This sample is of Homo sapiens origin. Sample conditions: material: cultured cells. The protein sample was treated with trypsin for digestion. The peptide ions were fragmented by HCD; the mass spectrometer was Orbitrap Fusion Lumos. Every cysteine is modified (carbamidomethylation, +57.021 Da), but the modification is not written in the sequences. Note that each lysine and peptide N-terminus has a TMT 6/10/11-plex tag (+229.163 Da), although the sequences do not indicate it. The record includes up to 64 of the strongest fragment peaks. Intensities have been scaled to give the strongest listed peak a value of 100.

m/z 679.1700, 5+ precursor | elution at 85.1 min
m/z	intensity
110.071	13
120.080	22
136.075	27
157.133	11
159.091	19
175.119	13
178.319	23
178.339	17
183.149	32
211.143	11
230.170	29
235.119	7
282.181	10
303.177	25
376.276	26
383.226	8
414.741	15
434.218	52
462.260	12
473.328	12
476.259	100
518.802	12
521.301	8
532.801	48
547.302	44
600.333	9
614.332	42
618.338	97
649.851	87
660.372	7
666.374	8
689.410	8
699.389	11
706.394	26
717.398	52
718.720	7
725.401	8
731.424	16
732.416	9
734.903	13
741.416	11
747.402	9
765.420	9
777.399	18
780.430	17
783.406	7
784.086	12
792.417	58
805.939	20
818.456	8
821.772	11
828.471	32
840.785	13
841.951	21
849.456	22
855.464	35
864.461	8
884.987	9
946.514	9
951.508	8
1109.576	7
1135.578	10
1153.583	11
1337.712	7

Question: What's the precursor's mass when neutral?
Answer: Mass (neutral) 3390.814 Da, computed as (m/z − 1.00728) × 5.

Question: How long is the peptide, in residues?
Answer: The peptide is 30 residues long.

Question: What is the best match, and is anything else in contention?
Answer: {"EATSVPHIYAIGDVVEGRPELTPIAIMAGR": 0.99}

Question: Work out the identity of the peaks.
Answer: b7++ 476.26 | b10++ 649.85 | b13++ 792.42 | b5+ 717.40 | y4+ 434.22 | b8++ 532.80 | y5+ 547.30 | b9++ 614.33 | y16++ 855.46 | y8+ 828.47 | PI-CO internal 183.15 | intact tag 230.17 | immonium Y 136.08 | b11++ 706.39 | y3+ 303.18 | b14++ 841.95 | y15++ 805.94 | y7+ 731.42 | y8++ 414.74 | b12++ 734.90 | immonium H 110.07 | y1+ 175.12 | b20+++ 784.09 | y14++ 741.42 | b21+++ 821.77 | PI internal 211.14 | b5-H2O+ 699.39 | PIA internal 282.18 | y14-H2O++ 732.42 | TPIA internal 383.23 | b7+ 951.51 | b13-H2O++ 783.41 | PH internal 235.12

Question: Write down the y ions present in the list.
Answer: y1, y3, y4, y5, y7, y8, y14, y15 and y16.